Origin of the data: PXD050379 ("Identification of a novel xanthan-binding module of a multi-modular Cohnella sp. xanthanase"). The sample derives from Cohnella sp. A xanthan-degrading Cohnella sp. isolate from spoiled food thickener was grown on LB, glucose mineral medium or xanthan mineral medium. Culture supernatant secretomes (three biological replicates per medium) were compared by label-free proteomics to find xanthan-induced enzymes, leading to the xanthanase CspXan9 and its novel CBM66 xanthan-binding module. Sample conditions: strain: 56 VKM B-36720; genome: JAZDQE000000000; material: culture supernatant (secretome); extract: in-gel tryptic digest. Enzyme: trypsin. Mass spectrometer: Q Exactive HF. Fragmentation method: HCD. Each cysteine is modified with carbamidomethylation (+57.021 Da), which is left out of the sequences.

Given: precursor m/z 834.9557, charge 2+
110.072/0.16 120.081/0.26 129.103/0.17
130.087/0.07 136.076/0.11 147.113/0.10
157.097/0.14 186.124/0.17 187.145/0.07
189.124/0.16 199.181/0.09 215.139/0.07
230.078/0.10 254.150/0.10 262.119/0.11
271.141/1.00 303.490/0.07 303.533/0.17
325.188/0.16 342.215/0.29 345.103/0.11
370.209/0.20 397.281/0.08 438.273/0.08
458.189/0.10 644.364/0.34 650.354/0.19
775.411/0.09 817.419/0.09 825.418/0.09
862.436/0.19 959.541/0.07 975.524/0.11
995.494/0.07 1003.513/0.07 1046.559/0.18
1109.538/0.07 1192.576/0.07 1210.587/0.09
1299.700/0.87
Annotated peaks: 147.113: y(1) +K, 644.364: y(6), 775.411: y(7) +M, 862.436: y(8) +S, 975.524: y(9) +I, 1046.559: y(10) +A, 1299.700: y(13) +PGV, 650.354: y(13) 2+, 157.097: b(2) +GV, 271.141: b(3) +N, 370.209: b(4) +V, 130.087: y(1)-NH3, 129.103: a(2), 342.215: a(4), 187.145: int. LT-CO, 215.139: int. LT, 254.150: int. VPG, 325.188: int. PGVA, 438.273: int. PGVAI
Top candidate: GVNVPGVAISMPGLTEK - possible; or GVNVPGVAISMPGITEK - possible
Neutral mass: 1667.897 Da